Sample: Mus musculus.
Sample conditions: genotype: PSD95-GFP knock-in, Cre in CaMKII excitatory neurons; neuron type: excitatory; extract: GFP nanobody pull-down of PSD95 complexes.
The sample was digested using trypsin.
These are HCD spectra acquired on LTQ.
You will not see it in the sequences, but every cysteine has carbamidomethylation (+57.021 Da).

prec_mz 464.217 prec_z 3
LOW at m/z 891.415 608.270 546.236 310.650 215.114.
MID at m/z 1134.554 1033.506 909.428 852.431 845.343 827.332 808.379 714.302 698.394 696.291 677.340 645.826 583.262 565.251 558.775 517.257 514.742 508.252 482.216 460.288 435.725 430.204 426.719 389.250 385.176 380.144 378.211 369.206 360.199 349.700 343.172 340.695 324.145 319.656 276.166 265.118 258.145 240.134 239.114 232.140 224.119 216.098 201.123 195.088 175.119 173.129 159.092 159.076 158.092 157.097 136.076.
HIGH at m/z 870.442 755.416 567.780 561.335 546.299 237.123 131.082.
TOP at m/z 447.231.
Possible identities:
* SAWHTMMVSQGR (secure)
Mods: none | Elemental formula: C58H91N19O17S2 | Calculated mass: 1389.6282 Da | Intensity explained: 47% | Backbone bonds with an ion: 9 of 11 | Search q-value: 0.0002 | Taxon: Mus musculus | Order not shown by the fragments: S1-A2, W3-H4
Matched peaks: a2 = 131.082 | y1-17 = 158.092 | b2 = 159.076 | immonium W = 159.092 | y1 = 175.119 | y2-17 = 215.114 | internal-SQ = 216.098 | y4^2+ = 224.119 | y2 = 232.140 | internal-HT = 239.114 | internal-WH = 324.145 | y3-17 = 343.172 | y3 = 360.199 | y4-17 = 430.204 | y4 = 447.231 | b4 = 482.216 | y9-18^2+ = 514.742 | y5 = 546.299 | b5-18 = 565.251 | b5 = 583.262 | y10-17^2+ = 608.270 | y6 = 677.340 | b6-18 = 696.291 | b6 = 714.302 | y7 = 808.379 | b7-18 = 827.332 | b7 = 845.343 | y8-18 = 891.415 | y8 = 909.428